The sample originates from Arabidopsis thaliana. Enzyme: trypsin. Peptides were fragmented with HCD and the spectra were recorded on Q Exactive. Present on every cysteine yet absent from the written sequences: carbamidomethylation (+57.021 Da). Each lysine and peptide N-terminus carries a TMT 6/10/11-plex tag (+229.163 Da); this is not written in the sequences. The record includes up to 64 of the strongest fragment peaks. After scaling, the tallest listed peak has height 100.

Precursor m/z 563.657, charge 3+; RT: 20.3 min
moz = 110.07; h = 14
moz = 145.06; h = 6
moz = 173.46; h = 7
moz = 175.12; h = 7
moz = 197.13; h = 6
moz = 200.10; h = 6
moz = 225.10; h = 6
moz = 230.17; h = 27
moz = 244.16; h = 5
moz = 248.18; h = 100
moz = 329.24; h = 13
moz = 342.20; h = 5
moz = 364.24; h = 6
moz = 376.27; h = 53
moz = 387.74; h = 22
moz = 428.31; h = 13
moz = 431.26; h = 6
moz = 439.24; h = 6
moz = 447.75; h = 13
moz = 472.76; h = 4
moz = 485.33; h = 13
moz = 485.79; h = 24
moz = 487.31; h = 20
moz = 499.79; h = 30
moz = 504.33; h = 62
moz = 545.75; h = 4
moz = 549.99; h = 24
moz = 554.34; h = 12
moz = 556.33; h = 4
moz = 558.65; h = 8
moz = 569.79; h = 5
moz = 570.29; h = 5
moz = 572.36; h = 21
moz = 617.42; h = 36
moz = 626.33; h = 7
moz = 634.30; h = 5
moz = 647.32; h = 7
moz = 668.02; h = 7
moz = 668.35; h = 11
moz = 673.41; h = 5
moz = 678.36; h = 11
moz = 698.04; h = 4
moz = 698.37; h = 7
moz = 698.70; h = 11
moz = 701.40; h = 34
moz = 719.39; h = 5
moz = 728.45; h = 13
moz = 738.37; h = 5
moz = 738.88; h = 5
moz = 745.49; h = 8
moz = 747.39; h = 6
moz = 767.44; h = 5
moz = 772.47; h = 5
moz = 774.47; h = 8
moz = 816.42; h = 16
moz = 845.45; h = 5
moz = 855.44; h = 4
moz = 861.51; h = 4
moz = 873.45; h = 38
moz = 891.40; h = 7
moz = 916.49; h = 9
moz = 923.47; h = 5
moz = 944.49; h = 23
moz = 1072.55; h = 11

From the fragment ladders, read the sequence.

Precursor: m/z 563.657; charge: 3+; neutral mass: 1687.949 Da.

y series read C-terminus first; origin at water plus a proton (19.018):
y1 376.27: +357.25 = K(+229.16)
y2 504.33: +128.06 = Q
y3 617.42: +113.09 = L/I
y4 745.49: +128.07 = Q
Interval from the last y ion to the full peptide (MH+): 943.47 = an unresolved gap

b ladder as read from the N-terminus, with a proton (1.007) as the base:
b1 329.24: +328.23 = V with the terminal +229.16
b2 428.31: +99.07 = V
b3 485.33: +57.02 = G
b4 572.36: +87.03 = S
b5 701.40: +129.04 = E
b6 816.42: +115.02 = maybe D
b7 873.45: +57.03 = G
b8 944.49: +71.04 = A
b9 1072.55: +128.06 = Q
Remainder from the last b ion to MH+ minus water: 598.40 = an unresolved gap

These singly charged ions give only part of the sequence: VVGSE<115.02>GAQLQK. L = Leu or Ile.

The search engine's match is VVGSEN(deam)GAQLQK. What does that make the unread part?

N(deam) accounts for the 115.02 gap (calc. 115.027).
Total: 1687.951 Da calculated, 1687.949 Da from the precursor.

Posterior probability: 0.99
Peak annotations:
ion	m/z
int. GS	145.06
int. AQ	200.10
whole tag	230.17
y2-NH3^2+	244.16
b1	329.24
y1	376.27
b2	428.31
b3	485.33
y2-NH3	487.31
y2	504.33
b4-H2O	554.34
b4	572.36
y3	617.42
a5	673.41
b5	701.40
y4-NH3	728.45
y4	745.49
b6	816.42
a7	845.45
b7-H2O	855.44
b7	873.45
a8	916.49
b8	944.49
b9	1072.55